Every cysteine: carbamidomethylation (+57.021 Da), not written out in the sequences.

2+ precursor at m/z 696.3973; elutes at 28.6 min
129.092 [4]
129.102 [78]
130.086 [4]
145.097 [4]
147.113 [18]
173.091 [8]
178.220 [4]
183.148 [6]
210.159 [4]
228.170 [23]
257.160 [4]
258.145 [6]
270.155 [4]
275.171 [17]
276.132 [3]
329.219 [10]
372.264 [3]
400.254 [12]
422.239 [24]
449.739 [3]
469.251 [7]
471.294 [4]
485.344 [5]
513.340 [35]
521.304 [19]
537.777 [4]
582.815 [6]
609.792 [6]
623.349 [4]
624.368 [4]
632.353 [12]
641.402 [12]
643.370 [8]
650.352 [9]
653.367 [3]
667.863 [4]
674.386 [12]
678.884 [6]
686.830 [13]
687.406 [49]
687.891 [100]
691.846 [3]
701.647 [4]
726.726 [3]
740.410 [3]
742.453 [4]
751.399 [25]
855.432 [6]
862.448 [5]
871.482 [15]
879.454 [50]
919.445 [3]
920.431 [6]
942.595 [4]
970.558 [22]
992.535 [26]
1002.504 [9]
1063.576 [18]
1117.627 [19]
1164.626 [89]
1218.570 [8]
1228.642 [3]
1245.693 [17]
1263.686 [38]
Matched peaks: 147.11 -> y1, 275.17 -> y2, 422.24 -> y3, 521.30 -> y4, 650.35 -> y5, 751.40 -> y6, 879.45 -> y7, 992.54 -> y8, 1063.58 -> y9, 1164.63 -> y10, 582.82 -> y10++, 1263.69 -> y11, 632.35 -> y11++, 228.17 -> b2, 329.22 -> b3, 400.25 -> b4, 513.34 -> b5, 641.40 -> b6, 742.45 -> b7, 871.48 -> b8, 970.56 -> b9, 1117.63 -> b10, 1245.69 -> b11, 623.35 -> b11++, 129.10 -> y1-H2O, 130.09 -> y1-NH3, 257.16 -> y2-H2O, 258.15 -> y2-NH3, 210.16 -> b2-H2O, 624.37 -> b6-NH3, 1228.64 -> b11-NH3, 485.34 -> a5, 687.89 -> precursor-NH3++, 145.10 -> internal TA-CO, 173.09 -> internal TA, 276.13 -> internal FQ
Hits:
1. KVTAIQTEVFQK [very strong, 99%]
Molecular formula: C63H106N16O19
Calculated mass: 1390.7820 Da
Mass error: -1.4 ppm
Intensity explained: 79%

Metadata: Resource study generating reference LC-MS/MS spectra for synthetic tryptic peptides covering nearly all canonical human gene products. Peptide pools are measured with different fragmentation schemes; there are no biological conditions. Fragmentation mode: HCD. Origin: chemical peptide synthesis.